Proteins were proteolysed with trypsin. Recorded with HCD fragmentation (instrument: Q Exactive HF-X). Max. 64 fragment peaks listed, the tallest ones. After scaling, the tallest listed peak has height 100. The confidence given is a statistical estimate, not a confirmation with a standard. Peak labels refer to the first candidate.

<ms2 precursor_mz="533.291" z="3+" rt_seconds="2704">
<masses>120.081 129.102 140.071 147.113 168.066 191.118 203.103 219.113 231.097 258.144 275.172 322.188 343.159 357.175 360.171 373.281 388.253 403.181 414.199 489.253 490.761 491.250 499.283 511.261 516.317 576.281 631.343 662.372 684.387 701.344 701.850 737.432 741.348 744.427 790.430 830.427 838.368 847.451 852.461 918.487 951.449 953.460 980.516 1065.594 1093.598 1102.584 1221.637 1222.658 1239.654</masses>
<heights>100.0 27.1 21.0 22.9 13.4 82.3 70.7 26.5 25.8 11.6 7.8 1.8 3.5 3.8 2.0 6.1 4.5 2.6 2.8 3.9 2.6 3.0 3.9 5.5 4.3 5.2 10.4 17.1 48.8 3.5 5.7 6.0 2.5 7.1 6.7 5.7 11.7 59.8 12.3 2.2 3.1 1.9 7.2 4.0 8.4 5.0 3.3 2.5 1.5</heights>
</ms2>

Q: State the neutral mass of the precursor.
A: Result 1596.851 Da; calc: (m/z − 1.00728) × 3.

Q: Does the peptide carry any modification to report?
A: No, none to report.

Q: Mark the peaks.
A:
a2 203.103
y11++ 684.387
y1-H2O 129.102
b2 231.097
y1 147.113
y2-NH3 258.144
y5 631.343
y2 275.172
y6 744.427
int PREQLL 737.432
int PREQ 511.261
y3 388.253
y4 516.317
y4-NH3 499.283
int LDQ 357.175
b6 741.348

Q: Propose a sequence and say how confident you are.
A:
1. TEPREQLLDQLQK	firm
Further peaks fit a co-eluting peptide: AFGQSSDLLK [z=2] - b2 219.113, y3 373.281, y6 662.372, y7 790.430, y8 847.451